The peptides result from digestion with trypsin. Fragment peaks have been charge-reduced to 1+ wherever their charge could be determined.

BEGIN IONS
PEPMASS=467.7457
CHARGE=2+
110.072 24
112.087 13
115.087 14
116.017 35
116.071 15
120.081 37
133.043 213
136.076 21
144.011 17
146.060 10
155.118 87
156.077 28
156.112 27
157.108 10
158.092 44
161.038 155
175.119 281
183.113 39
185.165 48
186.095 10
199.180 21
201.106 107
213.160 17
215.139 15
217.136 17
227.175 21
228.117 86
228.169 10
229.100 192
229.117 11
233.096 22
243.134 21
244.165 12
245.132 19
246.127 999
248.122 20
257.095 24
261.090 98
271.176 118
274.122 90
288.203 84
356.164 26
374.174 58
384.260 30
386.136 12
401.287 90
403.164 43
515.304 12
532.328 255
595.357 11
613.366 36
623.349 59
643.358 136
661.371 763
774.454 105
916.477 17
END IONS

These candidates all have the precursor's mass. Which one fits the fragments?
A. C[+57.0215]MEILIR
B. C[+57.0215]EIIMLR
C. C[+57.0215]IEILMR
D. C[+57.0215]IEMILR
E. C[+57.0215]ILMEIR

Candidate D, C[+57.0215]IEMILR. Matches (b and y ions) = 4 for A, 5 for B, 6 for C, 8 for D and 5 for E.

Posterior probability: 99%
Ions assigned:
m/z 112.087: imm. R-NH3
m/z 133.043: a1
m/z 157.108: y1-H2O
m/z 158.092: y1-NH3
m/z 175.119: y1
m/z 199.180: int. IL-CO
m/z 215.139: int. IE-CO
m/z 217.136: int. MI-CO
m/z 227.175: int. IL
m/z 233.096: int. EM-CO
m/z 243.134: int. IE
m/z 245.132: int. MI
m/z 246.127: a2
m/z 261.090: int. EM
m/z 271.176: y2-NH3
m/z 274.122: b2
m/z 288.203: y2
m/z 356.164: int. IEM-H2O
m/z 374.174: int. IEM
m/z 384.260: y3-NH3
m/z 401.287: y3
m/z 403.164: b3
m/z 515.304: y4-NH3
m/z 532.328: y4
m/z 643.358: y5-H2O
m/z 661.371: y5
m/z 774.454: y6